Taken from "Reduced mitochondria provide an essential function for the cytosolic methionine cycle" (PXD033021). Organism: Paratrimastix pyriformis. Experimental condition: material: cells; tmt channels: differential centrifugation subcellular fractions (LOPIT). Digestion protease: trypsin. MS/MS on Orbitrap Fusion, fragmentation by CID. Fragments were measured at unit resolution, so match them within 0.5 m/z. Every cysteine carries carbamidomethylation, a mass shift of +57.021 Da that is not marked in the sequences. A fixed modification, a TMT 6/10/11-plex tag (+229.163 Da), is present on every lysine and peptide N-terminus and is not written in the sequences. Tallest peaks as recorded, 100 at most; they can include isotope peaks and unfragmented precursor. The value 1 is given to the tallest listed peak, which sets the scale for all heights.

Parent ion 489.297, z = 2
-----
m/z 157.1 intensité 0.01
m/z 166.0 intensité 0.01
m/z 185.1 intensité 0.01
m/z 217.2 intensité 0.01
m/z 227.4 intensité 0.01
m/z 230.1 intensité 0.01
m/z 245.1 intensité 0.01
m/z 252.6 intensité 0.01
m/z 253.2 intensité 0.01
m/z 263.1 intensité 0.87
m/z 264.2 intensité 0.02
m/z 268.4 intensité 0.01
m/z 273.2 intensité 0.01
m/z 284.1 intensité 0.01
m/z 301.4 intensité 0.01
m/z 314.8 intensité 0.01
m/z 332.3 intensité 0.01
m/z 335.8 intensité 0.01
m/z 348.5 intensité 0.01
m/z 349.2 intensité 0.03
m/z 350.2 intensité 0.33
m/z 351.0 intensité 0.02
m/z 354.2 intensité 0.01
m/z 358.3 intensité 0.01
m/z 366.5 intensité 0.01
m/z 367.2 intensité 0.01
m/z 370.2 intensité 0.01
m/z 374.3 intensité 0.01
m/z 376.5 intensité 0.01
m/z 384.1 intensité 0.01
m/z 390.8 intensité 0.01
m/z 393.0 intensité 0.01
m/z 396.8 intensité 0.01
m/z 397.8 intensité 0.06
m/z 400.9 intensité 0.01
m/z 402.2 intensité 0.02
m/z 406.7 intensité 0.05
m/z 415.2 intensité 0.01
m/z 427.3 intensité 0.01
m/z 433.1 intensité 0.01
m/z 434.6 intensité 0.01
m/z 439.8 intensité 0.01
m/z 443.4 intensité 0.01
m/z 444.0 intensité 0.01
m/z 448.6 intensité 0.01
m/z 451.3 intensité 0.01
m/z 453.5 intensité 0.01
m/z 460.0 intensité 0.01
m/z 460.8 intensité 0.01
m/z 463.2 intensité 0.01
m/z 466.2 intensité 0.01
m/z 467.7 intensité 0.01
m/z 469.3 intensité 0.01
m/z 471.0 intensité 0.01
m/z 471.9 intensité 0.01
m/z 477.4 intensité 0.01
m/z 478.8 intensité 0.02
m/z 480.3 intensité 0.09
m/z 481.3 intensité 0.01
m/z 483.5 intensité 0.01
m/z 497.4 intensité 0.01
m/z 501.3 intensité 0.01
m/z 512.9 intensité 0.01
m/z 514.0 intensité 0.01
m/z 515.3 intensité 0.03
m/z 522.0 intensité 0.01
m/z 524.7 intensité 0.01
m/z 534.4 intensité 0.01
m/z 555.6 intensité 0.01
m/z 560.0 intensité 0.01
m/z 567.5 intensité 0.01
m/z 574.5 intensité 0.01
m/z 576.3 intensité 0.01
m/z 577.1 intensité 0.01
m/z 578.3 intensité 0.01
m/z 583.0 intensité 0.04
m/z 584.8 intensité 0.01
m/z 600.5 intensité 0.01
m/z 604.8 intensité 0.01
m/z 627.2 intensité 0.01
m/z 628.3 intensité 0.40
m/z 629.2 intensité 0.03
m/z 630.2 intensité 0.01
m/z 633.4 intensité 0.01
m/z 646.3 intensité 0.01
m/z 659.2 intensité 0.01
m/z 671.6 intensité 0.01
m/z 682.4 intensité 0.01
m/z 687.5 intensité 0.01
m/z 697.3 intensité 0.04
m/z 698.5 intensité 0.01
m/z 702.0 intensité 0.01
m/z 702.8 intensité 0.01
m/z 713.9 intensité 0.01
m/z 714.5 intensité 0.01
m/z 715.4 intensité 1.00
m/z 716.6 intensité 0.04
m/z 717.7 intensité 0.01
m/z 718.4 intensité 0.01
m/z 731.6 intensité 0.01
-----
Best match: ATLISPF - near certain
Modifications: only the fixed ones; Calculated mass: 976.5796 Da; Matched intensity: 83%; Cleavages seen: 3 of 6; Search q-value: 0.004; Protein: Transaldolase (PAPYR_925, A0ABQ8UW30); Residues: 663-669; Taxon: Paratrimastix pyriformis; Stretches of unproven order: A1-L3, P6-F7
Peak annotations: 715.4 -> b5 | 263.1 -> y2 | 628.3 -> b4 | 350.2 -> y3 | 480.3 -> p-H2O++ | 697.3 -> b5-H2O | 515.3 -> b3 | 629.2 -> b4 M+1 | 351.0 -> y3 M+1 | 698.5 -> b5-H2O M+1